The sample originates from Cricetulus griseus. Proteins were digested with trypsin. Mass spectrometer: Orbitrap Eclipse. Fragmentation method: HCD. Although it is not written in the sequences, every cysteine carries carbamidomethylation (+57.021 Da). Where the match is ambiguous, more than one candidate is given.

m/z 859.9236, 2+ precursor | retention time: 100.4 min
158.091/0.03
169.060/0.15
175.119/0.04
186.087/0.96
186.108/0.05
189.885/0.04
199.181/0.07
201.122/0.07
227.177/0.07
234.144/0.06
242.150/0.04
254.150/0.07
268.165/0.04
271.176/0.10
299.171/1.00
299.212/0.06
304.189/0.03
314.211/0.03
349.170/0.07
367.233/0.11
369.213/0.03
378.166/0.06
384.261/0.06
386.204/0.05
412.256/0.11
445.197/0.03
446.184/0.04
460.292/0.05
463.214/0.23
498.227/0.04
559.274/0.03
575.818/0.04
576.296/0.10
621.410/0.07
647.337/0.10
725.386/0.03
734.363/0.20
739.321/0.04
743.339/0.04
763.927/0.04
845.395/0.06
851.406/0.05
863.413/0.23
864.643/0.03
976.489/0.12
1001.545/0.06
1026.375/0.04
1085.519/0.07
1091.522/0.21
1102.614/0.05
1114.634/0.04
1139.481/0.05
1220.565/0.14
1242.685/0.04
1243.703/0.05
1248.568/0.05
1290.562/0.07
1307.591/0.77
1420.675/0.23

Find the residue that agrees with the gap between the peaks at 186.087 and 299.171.
Between the peaks lies a gap of 113.084, matching leucine or isoleucine (L/I), for which the residue mass is 113.084.

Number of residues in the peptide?
Its length is 16 residues.

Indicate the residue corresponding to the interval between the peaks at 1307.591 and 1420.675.
Peak-to-peak difference 113.084; matches leucine or isoleucine (L/I), residue mass 113.084.

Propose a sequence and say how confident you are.
ANLISEDIESAINDSK (prob. 99%)

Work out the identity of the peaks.
ion	m/z
b3	299.171
b2	186.087
y12	1307.591
y8	863.413
y4	463.214
y13	1420.675
y10	1091.522
y7	734.363
b2-NH3	169.060
y11	1220.565
y9	976.489
b4	412.256
y5	576.296
y6	647.337
a3	271.176
internal LI	227.177
y3	349.170
internal IS	201.122
y12-NH3	1290.562
internal LI-CO	199.181
a4	384.261
y2	234.144
y8-H2O	845.395
precursor-NH3++	851.406
internal SAIN	386.204
y4-NH3	446.184
y5-NH3	559.274
a2	158.091

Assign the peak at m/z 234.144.
m/z 234.144 represents y2, namely the last 2 residues (SK), charge 1+.

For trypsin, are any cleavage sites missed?
There are none.

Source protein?
Epidermal growth factor receptor kinase substrate 8 (H671_8g19417, A0A061I028), residues 175 to 190; the same sequence is also encoded elsewhere (other genes: 1).